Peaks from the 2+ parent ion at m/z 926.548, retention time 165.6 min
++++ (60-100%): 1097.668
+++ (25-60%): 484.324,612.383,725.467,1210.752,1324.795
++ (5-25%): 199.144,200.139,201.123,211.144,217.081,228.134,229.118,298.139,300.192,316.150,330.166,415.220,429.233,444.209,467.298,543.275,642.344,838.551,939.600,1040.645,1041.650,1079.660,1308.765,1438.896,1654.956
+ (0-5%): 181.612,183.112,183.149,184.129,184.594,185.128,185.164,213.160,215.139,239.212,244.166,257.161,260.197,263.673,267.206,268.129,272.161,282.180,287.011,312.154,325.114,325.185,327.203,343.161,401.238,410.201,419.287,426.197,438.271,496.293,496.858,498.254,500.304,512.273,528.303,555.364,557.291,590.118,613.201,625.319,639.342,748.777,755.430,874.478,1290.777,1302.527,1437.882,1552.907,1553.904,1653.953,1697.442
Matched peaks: 484.324 -> y4 | 555.364 -> y5 +A | 612.383 -> y6 +G | 725.467 -> y7 +L | 838.551 -> y8 +I | 939.600 -> y9 +T | 1040.645 -> y10 +T | 1097.668 -> y11 +G | 1210.752 -> y12 +I | 1324.795 -> y13 +N | 1437.882 -> y14 +L | 1552.907 -> y15 +D | 1653.953 -> y16 +T | 199.144 -> b2 +VV | 300.192 -> b3 +T | 415.220 -> b4 +D | 528.303 -> b5 +L | 642.344 -> b6 +N | 755.430 -> b7 +I | 257.161 -> y2-NH3 | 467.298 -> y4-NH3 | 1079.660 -> y11-H2O | 282.180 -> b3-H2O | 625.319 -> b6-NH3 | 500.304 -> a5 | 183.112 -> VT-H2O internal | 183.149 -> PI-CO internal | 185.164 -> IV-CO internal | 200.139 -> LN-CO internal | 201.123 -> VT internal | 211.144 -> PI internal | 213.160 -> IV internal | 215.139 -> TI internal | 217.081 -> TD internal | 228.134 -> LN internal | 229.118 -> DL internal | 272.161 -> IGT internal | 298.139 -> VTD-H2O internal | 312.154 -> TDL-H2O internal | 316.150 -> VTD internal | 330.166 -> TDL internal | 343.161 -> DLN internal | 429.233 -> VTDL internal | 444.209 -> TDLN internal | 1041.650 -> y10 isotope | 1438.896 -> y14 isotope | 1553.904 -> y15 isotope | 1654.956 -> y16 isotope
Possible sequences:
#1 VVTDLNIGTTILGAPIVR, confident
Modified residues: none
Elemental formula: C83H146N22O25
Share of listed intensity explained: 83%
Bonds covered: 13 of 17
Source protein: Pantothenate synthetase (panC, Q8KBY5)
Taxon: Chlorobaculum tepidum
Observed mass: 1851.081 Da

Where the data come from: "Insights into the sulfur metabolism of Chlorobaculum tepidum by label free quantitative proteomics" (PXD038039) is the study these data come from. Source species: Chlorobaculum tepidum TLS. Sample details: material: whole cell lysate; time: 20 hours post incubation. Protein digestion was performed with trypsin. Fragmentation method: HCD.